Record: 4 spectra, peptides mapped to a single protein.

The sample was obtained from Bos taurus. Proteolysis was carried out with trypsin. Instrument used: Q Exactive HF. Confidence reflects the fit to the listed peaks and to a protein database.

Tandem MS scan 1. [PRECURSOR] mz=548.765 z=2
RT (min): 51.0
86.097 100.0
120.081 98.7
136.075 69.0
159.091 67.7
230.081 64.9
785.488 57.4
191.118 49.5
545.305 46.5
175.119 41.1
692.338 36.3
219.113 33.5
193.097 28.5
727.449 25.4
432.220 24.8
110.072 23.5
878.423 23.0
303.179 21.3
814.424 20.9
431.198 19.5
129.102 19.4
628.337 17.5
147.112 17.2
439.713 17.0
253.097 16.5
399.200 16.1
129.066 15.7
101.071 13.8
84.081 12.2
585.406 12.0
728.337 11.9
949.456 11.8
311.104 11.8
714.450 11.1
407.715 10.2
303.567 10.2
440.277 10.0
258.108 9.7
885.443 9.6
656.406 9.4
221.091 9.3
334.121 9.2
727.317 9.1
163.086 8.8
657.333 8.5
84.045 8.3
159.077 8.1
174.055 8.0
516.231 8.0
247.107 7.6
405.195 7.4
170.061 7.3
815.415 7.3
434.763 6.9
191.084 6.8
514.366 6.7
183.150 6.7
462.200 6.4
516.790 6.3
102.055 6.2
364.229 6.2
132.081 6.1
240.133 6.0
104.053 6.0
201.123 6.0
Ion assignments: y1 +R (175.119) | y2 +Q (303.179) | y3 +E (432.220) | y4 +I (545.305) | y5 +M[+15.9949] (692.338) | y6 +W (878.423) | y6^2 (439.713) | y7 +A (949.456) | b2 +FA (219.113) | b3 +W (405.195) | y6-CH4SO (814.424) | y6-CH4SO^2 (407.715) | y6-NH3^2 (431.198) | a2 (191.118) | int. EQ (258.108) | int. WM[+15.9949] (334.121) | immonium E-H2O (84.045) | immonium L/I (86.097) | immonium Q (101.071) | immonium E (102.055) | immonium M (104.053) | immonium F (120.081) | immonium W (159.091)
Call: FAWM[+15.9949]IEQR (prob. 99%)

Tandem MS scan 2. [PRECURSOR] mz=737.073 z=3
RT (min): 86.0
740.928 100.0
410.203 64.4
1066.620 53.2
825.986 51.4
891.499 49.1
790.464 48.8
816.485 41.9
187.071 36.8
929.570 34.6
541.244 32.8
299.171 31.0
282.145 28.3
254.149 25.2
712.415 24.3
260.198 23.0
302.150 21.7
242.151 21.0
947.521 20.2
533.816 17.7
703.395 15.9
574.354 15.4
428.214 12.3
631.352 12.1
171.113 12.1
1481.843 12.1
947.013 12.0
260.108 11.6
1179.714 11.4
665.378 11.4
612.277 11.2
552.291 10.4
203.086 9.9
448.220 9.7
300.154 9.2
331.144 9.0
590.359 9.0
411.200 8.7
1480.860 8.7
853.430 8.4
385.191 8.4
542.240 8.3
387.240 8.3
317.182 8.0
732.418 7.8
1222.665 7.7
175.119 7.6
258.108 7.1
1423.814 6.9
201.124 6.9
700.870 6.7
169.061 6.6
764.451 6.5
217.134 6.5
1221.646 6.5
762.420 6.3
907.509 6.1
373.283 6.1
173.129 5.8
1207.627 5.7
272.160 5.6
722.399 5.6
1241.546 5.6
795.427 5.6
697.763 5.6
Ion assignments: y2 +LK (260.198) | y3 +L (373.283) | y5 +SN (574.354) | y6 +E (703.395) | y7 +L (816.485) | y8 +I (929.570) | y9 +H (1066.620) | y9^2 (533.816) | y10 +L (1179.714) | y10^2 (590.359) | y12 +PF (1423.814) | y12^2 (712.415) | y13 +G (1480.860) | y13^2 (740.928) | y14^2 +V (790.464) | y15^2 +A (825.986) | y16^2 +M (891.499) | b2 +EG (187.071) | b3 +L (300.154) | b4 +Q (428.214) | y13-NH3^2 (732.418) | y17-NH3^2 (947.013) | b2-H2O (169.061) | b3-H2O (282.145) | b4-H2O (410.203) | b5-H2O (541.244) | b6-H2O (612.277) | b16-NH3^2 (853.430) | a3 (272.160) | int. GL (171.113) | int. MA (203.086) | int. LQ (242.151) | int. VGP (254.149) | int. QM (260.108) | int. GLQ (299.171) | int. GPF (302.150) | int. QMA (331.144) | y17-NH3^2 isotope (947.521)
Call: EGLQMAVGPFLHILESNLLK (prob. 99%)

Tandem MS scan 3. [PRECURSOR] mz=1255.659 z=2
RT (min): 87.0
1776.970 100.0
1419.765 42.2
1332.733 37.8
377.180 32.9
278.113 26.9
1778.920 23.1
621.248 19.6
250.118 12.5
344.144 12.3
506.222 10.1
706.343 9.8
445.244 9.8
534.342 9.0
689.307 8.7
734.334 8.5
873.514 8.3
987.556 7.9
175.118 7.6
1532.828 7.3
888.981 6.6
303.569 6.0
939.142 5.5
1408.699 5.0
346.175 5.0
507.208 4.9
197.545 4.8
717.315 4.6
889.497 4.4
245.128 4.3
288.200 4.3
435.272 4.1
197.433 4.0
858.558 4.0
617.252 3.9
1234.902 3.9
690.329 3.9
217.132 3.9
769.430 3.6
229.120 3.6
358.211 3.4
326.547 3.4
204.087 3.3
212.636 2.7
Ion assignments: y1 +R (175.118) | y2 +I (288.200) | y3 +F (435.272) | y4 +V (534.342) | y7 +PLE (873.514) | y8 +N (987.556) | y11 +PTF (1332.733) | y12 +S (1419.765) | y13 +L (1532.828) | y15 +PF (1776.970) | y15^2 (888.981) | b2 +NY (278.113) | b3 +V (377.180) | b4 +E (506.222) | b5 +D (621.248) | b6 +I (734.334) | b6-NH3 (717.315) | a2 (250.118) | int. PF-CO (217.132) | int. VE (229.120) | int. PF (245.128) | int. VED (344.144) | int. PTF (346.175) | int. IPF (358.211) | int. PFLS (445.244) | int. YVED (507.208)
Call: NYVEDIPFLSPTFNPLEVFIR (prob. 90%)

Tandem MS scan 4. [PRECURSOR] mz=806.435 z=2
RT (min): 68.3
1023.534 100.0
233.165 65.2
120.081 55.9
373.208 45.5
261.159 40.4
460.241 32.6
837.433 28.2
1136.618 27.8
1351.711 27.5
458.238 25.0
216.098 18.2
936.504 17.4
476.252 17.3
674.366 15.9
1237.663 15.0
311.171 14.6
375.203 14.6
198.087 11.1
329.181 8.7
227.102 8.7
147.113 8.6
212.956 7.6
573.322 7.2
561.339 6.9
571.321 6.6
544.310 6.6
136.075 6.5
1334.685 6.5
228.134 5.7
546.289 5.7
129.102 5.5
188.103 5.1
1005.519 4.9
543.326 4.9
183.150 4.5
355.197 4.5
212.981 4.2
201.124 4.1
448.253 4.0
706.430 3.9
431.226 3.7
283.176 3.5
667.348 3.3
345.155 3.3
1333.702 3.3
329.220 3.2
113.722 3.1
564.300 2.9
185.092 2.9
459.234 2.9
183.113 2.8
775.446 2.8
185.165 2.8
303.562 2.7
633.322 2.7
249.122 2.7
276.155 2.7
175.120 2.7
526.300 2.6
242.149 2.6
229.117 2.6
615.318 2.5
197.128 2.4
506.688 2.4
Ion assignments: y1 +K (147.113) | y2 +E (276.155) | y3 +P (373.208) | y4 +S (460.241) | y5 +L (573.322) | y6 +T (674.366) | y7 +Y (837.433) | y8 +V (936.504) | y9 +S (1023.534) | y10 +I (1136.618) | y11 +T (1237.663) | y12 +N (1351.711) | b2 +FL (261.159) | b3 +N (375.203) | b4 +T (476.252) | y1-H2O (129.102) | y3-H2O (355.197) | y9-H2O (1005.519) | y12-H2O (1333.702) | y12-NH3 (1334.685) | y12-H2O^2 (667.348) | b4-H2O (458.238) | b5-H2O (571.321) | a2 (233.165) | a4 (448.253) | int. IS-H2O (183.113) | int. SP (185.092) | int. NT-CO (188.103) | int. NT-H2O (198.087) | int. IS (201.124) | int. NT (216.098) | int. PE (227.102) | int. LN (228.134) | int. LNT-H2O (311.171) | int. LNT (329.181) | immonium F (120.081) | immonium Y (136.075)
Call: FLNTISVYTLSPEK (prob. 99%)

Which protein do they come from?
Lysophosphatidic acid phosphatase type 6 (ACP6, A6H757).

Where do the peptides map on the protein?
NYVEDIPFLSPTFNPLEVFIR (143-163), FAWMIEQR (274-281), EGLQMAVGPFLHILESNLLK (296-315), FLNTISVYTLSPEK (399-412).

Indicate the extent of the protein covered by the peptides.
15% of the sequence (63 out of 429 residues).